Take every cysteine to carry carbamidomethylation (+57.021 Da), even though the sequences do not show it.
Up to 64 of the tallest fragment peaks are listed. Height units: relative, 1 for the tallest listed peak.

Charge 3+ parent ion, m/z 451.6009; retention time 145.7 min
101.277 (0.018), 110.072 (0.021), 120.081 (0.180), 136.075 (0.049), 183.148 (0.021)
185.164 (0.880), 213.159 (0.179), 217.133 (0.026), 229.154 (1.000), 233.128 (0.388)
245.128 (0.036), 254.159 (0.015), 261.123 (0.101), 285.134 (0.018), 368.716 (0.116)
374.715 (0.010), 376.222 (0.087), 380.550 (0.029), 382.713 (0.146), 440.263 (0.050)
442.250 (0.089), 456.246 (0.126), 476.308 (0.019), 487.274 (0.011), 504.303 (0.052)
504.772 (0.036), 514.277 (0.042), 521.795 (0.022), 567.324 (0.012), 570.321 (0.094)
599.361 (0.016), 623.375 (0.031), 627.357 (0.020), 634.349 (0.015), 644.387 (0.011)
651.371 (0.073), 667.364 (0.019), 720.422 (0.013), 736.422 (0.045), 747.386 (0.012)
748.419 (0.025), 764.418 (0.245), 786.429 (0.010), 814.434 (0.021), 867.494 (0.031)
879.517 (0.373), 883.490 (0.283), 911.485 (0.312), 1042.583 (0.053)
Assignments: nothing assigned
Leading candidate: no confident match
Measured neutral mass: 1351.781 Da

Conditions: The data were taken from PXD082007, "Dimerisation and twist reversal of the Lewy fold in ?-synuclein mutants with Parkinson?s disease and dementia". The analysed material came from Homo sapiens. Peptides were produced with trypsin as the protease. The technique used to fragment the peptides was HCD.